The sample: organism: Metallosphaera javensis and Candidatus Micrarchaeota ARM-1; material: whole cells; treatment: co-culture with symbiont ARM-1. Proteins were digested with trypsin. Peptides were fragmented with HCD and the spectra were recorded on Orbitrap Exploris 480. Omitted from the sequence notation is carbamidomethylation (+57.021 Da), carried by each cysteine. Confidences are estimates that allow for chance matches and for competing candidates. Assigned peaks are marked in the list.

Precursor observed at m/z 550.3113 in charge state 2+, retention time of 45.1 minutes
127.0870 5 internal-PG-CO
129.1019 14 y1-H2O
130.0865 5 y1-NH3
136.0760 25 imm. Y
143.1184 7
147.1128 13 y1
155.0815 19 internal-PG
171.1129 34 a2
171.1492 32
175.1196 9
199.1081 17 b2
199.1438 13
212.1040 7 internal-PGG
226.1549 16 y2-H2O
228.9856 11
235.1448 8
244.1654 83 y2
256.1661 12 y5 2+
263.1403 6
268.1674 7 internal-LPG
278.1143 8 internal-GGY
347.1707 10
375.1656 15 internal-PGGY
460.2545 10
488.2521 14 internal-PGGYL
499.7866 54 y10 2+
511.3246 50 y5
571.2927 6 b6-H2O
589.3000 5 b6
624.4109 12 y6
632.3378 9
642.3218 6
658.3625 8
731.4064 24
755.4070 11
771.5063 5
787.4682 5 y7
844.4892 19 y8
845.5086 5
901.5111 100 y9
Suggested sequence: TPGGYLPGLPK, firm
Molecular formula: C52H82N12O14
Calculated monoisotopic mass: 1098.6073 Da
Matched intensity: 76%
Backbone bonds with an ion: 8 of 10
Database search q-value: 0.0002
Observed mass: 1098.608 Da
Order taken from the database: P7-L9